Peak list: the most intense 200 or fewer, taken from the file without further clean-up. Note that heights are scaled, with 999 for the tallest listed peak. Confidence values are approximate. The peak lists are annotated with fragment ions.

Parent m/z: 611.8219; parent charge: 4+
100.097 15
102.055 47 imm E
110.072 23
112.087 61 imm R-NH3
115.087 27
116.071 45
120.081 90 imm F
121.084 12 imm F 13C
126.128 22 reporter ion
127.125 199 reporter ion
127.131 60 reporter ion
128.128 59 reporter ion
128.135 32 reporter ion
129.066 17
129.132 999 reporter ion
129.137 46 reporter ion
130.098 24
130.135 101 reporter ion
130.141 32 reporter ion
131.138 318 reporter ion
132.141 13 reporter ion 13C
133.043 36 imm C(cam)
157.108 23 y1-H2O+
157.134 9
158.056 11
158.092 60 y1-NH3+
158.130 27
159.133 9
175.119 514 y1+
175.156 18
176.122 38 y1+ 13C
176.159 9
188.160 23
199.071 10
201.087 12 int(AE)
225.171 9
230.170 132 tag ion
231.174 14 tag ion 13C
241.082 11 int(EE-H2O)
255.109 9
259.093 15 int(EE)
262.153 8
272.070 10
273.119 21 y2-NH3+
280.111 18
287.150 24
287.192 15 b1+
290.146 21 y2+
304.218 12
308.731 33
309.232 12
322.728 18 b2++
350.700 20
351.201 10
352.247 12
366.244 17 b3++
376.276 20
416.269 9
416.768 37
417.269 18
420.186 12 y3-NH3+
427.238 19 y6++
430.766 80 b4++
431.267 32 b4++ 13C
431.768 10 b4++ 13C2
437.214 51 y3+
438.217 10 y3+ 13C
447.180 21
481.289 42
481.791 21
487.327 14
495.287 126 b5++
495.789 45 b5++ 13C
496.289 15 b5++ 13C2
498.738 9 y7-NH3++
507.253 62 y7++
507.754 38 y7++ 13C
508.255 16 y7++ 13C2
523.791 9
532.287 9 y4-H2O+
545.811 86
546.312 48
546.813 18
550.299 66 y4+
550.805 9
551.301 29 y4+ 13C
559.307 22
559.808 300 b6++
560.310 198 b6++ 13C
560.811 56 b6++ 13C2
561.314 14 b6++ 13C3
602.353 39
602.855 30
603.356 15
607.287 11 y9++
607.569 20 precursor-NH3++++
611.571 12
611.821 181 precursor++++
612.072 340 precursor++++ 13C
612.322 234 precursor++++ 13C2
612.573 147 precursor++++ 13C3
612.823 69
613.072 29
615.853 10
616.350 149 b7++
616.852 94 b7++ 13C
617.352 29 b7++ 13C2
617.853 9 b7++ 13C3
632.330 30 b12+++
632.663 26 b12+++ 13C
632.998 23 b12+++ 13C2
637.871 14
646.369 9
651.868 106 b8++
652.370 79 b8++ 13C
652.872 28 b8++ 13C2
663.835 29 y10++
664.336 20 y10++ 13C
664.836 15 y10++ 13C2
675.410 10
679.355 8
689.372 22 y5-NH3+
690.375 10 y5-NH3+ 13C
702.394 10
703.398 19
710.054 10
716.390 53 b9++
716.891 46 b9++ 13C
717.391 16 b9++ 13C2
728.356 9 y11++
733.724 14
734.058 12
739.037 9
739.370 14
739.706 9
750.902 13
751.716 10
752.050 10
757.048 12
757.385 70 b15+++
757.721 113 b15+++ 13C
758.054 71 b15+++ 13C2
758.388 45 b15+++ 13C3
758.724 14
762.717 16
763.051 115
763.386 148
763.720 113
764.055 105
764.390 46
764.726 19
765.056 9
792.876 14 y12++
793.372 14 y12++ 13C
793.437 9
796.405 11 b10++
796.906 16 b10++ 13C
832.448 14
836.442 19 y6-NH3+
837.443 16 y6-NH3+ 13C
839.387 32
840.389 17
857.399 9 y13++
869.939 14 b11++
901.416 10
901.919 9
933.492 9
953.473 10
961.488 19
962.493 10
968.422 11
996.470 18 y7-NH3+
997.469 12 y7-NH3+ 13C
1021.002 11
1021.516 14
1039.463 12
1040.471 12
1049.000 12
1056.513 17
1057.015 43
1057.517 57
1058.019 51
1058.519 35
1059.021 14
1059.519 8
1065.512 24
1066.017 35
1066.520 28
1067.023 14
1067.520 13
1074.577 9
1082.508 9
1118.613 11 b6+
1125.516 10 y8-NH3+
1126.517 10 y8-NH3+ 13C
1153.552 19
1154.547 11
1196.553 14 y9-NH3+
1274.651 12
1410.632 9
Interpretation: [+229.1629]-GK[+229.1629]SEEELAEC[+57.0215]FRIFDR, 99%
PTMs: a TMT 6/10/11-plex tag on the N-terminus, a TMT 6/10/11-plex tag on K2 and carbamidomethylation on C10
Mass error: +0.6 ppm
Intensity explained: 73%
Cleavages seen: 15 of 15
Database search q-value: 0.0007
Measured neutral mass: 2443.258 Da
Order taken from the database: none

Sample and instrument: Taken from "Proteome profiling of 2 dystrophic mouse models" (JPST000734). Sample source (organism): Mus musculus. Sample details: strain: C57BL/6 background; material: tibialis anterior muscle; health: mixed: healthy and Duchenne muscular dystrophy models; multiplexed genotypes: wild type, mdx, mdx52 (3 mice each); fraction: IEF fraction 55. Enzymatic digestion was performed using trypsin. The peptide ions were fragmented by HCD; the mass spectrometer was Q Exactive.